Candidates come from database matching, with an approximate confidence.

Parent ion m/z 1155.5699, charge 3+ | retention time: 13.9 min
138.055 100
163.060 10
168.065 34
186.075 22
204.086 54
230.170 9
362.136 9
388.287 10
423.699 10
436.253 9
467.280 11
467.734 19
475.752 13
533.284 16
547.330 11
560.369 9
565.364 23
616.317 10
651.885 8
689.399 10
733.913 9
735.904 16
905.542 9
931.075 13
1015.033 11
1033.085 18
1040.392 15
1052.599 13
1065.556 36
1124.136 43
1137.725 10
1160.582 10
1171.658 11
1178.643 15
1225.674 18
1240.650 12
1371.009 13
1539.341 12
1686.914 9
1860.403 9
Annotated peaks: 565.364 y2 | 436.253 b1 | 1065.556 b7 | 1178.643 b8 | 905.542 y5-NH3 | 1052.599 y6-NH3 | 138.055 HexNAc fragment oxonium | 168.065 HexNAc-2H2O oxonium | 186.075 HexNAc-H2O oxonium | 204.086 HexNAc oxonium | 1124.136 Y0(2+) | 1225.674 Y1(2+)
Ranking: {"(+304.21)-MTQESALIFPFLNK(+304.21), glycosylated (about 1216 Da of glycan, composition uncertain), taking the precursor as the M+1 isotope peak": "90%"}
Observed mass: 3463.688 Da

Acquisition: This sample is of Homo sapiens origin. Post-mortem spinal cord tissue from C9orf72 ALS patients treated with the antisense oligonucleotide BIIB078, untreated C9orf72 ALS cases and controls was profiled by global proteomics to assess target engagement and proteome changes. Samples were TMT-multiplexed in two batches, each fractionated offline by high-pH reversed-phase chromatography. Sample details: run type: fraction series; material: spinal cord tissue; extract: high-pH reversed-phase peptide fraction; fraction: 28. The peptides result from digestion with trypsin. The spectra come from Orbitrap Astral, and fragmentation was by HCD.